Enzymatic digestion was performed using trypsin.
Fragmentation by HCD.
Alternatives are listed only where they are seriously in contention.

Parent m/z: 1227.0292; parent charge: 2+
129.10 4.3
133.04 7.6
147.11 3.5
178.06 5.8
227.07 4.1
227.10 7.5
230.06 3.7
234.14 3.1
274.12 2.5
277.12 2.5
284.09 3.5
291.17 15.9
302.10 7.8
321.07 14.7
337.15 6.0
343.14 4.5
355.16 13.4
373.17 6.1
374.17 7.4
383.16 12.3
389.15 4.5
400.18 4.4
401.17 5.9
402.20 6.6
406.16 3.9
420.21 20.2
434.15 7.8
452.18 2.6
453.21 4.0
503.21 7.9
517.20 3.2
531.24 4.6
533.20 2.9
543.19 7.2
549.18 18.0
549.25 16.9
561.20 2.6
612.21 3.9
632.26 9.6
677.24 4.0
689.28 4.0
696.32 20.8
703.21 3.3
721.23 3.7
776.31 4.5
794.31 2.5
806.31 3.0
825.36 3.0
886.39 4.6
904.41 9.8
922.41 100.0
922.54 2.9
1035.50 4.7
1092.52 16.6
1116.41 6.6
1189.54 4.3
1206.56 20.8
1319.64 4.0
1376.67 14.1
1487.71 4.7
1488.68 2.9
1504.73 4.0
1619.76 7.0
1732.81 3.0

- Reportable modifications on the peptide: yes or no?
  Yes, deamidation on N2, carbamidomethylation on C5 and carbamidomethylation on C6.

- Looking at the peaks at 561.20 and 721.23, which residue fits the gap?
  The gap amounts to 160.03; the matching residue is cysteine (C) with carbamidomethylation at residue mass 160.03.

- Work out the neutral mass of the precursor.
  Evaluating 2 × (m/z − 1.00728) gives 2452.044 Da.

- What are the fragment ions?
  147.11 y1 +K, 234.14 y2 +S, 291.17 y3 +G, 420.21 y4 +E, 549.25 y5 +E, 696.32 y6 +F, 825.36 y7 +E, 922.41 y8 +P, 1035.50 y9 +L, 1092.52 y10 +G, 1206.56 y11 +N, 1319.64 y12 +I, 1376.67 y13 +G, 1504.73 y14 +Q, 1619.76 y15 +D, 302.10 b3 +EN[Deamidated]G, 401.17 b4 +V, 561.20 b5 +C[Carbamidomethyl], 721.23 b6 +C[Carbamidomethyl], 129.10 y1-H2O, 402.20 y4-H2O, 531.24 y5-H2O, 904.41 y8-H2O, 1189.54 y11-NH3, 1487.71 y14-NH3, 227.07 b2-H2O, 284.09 b3-H2O, 383.16 b4-H2O, 543.19 b5-H2O, 703.21 b6-H2O, 1116.41 b10-H2O, 373.17 a4, 533.20 a5, 227.10 int PE, 274.12 int C[Carbamidomethyl]L, 277.12 int EF, 321.07 int C[Carbamidomethyl]C[Carbamidomethyl], 374.17 int PEF, 389.15 int C[Carbamidomethyl]LD, 406.16 int EFE, 434.15 int C[Carbamidomethyl]C[Carbamidomethyl]L, 503.21 int PEFE, 517.20 int C[Carbamidomethyl]LDQ, 549.18 int C[Carbamidomethyl]C[Carbamidomethyl]LD, 632.26 int PEFEE, 689.28 int PEFEEG, 133.04 Imm-C(cam)

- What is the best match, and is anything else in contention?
  1. EN[Deamidated]GVC[Carbamidomethyl]C[Carbamidomethyl]LDQGINGLPEFEEGSK 0.99